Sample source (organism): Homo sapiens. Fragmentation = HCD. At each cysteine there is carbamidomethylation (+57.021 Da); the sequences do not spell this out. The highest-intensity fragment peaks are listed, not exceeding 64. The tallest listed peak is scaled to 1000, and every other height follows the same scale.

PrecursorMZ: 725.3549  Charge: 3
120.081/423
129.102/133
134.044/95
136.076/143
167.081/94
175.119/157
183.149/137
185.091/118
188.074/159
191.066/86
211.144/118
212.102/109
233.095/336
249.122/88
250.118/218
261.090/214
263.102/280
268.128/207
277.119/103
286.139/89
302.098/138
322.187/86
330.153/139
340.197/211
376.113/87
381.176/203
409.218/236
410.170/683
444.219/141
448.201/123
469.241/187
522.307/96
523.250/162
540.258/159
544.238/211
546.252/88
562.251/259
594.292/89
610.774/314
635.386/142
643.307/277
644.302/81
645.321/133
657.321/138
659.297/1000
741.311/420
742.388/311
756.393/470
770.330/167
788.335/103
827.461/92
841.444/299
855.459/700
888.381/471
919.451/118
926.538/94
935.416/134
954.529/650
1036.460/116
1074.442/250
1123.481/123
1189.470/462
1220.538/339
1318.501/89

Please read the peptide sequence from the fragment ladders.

With m/z 725.3549 and charge 3+, the precursor has a neutral mass of 2173.043 Da.

y series, read from the C-terminus, starting from water plus a proton (19.018):
y1 134.044: +115.026 = D
y2 191.066: +57.022 = G
y4 448.201: +257.135 = tentatively A + W, or E + K, or R + T, order unknown
y5 562.251: +114.050 = N
y6 659.297: +97.046 = P
y7 788.335: +129.038 = E
y8 935.416: +147.081 = F
y9 1036.460: +101.044 = T
y10 1123.481: +87.021 = S
y11 1220.538: +97.057 = P
Remaining mass between the last y ion and MH+: 953.51 = residues not identified by this step

b ions in order from the N-terminus, measured from a proton (1.007):
b2 211.144: +210.137 = tentatively L/I + P, order unknown
b? 657.321: +446.177 = residues not identified by this step
b? 756.393: +99.072 = V
b? 855.459: +99.066 = V
b? 954.529: +99.070 = V

What the steps support is [210.137][446.177]VVVPSTFEPN[257.135]GD; they leave the rest open.

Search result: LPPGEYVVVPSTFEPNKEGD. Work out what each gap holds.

210.137 = LP (calculated 210.137)
446.177 = PGEY (calculated 446.180)
257.135 = KE (calculated 257.138)
The whole peptide comes to 2173.058 Da, against 2173.043 measured.

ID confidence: 0.90
Ion assignments:
y6+: 659.297
b8+: 855.459
b9+: 954.529
b7+: 756.393
Imm-F: 120.081
y11+: 1220.538
y11++: 610.774
internal PPGEYV: 643.307
y5+: 562.251
y5-H2O+: 544.238
internal PNK: 340.197
internal PST-H2O: 268.128
internal PPGE: 381.176
internal EPNK: 469.241
y7-H2O+: 770.330
Imm-Y: 136.076
y6++: 330.153
b6+: 657.321
y3-H2O+: 302.098
a2+: 183.149
y8+: 935.416
internal PGEYVV: 645.321
y4+: 448.201
y10+: 1123.481
internal PS: 185.091
b2+: 211.144
y9+: 1036.460
internal PN: 212.102
y7+: 788.335
internal FE: 277.119
y1+: 134.044
a9+: 926.538
internal PS-H2O: 167.081
a8+: 827.461
internal PST: 286.139
internal TF: 249.122
internal PGEYV: 546.252
y2+: 191.066